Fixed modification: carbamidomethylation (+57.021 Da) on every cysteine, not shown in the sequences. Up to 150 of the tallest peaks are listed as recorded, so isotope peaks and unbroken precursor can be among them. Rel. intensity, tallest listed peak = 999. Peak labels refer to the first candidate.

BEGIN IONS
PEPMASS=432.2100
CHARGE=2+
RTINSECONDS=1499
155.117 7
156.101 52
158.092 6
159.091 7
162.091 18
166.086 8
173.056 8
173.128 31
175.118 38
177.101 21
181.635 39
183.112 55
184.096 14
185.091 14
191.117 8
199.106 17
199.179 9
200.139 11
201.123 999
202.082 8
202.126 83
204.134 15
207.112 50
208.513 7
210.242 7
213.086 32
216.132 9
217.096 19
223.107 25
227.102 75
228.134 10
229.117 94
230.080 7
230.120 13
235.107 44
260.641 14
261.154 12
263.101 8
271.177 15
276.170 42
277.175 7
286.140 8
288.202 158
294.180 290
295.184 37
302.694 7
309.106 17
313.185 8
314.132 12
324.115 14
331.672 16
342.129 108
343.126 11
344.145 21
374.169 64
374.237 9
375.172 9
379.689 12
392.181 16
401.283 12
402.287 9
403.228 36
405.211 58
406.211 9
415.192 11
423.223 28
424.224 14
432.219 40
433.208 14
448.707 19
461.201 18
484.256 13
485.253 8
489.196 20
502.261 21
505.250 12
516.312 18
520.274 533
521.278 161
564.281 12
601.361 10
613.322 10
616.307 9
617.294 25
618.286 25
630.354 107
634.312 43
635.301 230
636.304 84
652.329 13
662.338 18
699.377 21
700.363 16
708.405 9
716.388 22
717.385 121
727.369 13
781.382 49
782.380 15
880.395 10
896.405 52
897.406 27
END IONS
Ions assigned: 185.091 is int DP-28, 199.106 is int PE-28, 201.123 is a2, 202.126 is a2+i, 213.086 is int DP, 227.102 is int PE, 229.117 is b2, 230.120 is b2+i, 260.641 is y4^2, 276.170 is y2-18, 277.175 is y2-18+i, 294.180 is y2, 295.184 is y2+i, 342.129 is int DPE, 344.145 is b3, 374.169 is int PEF, 375.172 is int PEF+i, 405.211 is y3-18, 406.211 is y3-18+i, 423.223 is y3, 424.224 is y3+i, 489.196 is int DPEF, 502.261 is y4-18, 520.274 is y4, 521.278 is y4+i, 617.294 is y5-18, 635.301 is y5, 636.304 is y5+i
Candidate sequences:
  DIDPEFK | 0.90
Modifications: none; Elemental formula: C39H58N8O14; Bond coverage: 4 of 6; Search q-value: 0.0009; Source protein: Nucleus-vacuole junction protein 2 (NVJ2, Q06833); Location: 62-68; Protein's organism: Saccharomyces cerevisiae; Observed mass: 862.405 Da

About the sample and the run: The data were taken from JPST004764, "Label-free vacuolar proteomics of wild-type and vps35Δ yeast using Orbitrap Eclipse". The biological source of the sample is Saccharomyces cerevisiae. Sample conditions: strain: BY4741; material: isolated vacuoles; genotype: vps35 deletion; time: stationary phase. Proteolysis: trypsin. For these measurements the instrument was Orbitrap Eclipse and fragmentation was done by HCD.